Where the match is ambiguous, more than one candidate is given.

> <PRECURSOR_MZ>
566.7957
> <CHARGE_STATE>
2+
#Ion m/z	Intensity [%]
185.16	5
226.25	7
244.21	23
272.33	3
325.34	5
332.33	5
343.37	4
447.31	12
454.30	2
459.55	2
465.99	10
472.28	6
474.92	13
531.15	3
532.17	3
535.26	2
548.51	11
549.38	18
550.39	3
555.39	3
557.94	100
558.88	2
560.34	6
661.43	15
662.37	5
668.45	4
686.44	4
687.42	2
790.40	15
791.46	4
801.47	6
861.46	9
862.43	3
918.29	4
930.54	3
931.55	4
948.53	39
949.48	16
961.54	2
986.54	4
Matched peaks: 185.16 [b2], 244.21 [a3], 325.34 [b4-18], 332.33 [y3], 343.37 [b4], 447.31 [y4], 454.30 [b5-18], 465.99 [y9-18^2+], 472.28 [b5], 474.92 [y9^2+], 555.39 [b6-18], 557.94 [p-18^2+], 560.34 [y5], 661.43 [y6], 662.37 [y6 isotope], 668.45 [b7-18], 686.44 [b7], 790.40 [y7], 791.46 [y7 isotope], 801.47 [b8], 861.46 [y8], 862.43 [y8 isotope], 930.54 [y9-18], 931.55 [y9-17], 948.53 [y9], 949.48 [y9 isotope], 986.54 [b10]
Rank 1: ALSAETLDGQK
Match probability: 0.99
Chemical formula: C47H81N13O19 | Monoisotopic mass: 1131.5772 Da | Precursor neutral mass: 1131.577 Da | Residues whose order the peaks leave open: A1-L2, G9-Q10

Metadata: The study's record names Bathymodiolus thermophilus and Bathymodiolus azoricus. Sample conditions: material: gill tissue. Peptides were generated by digestion with trypsin. Fragment tolerance: 0.5 m/z.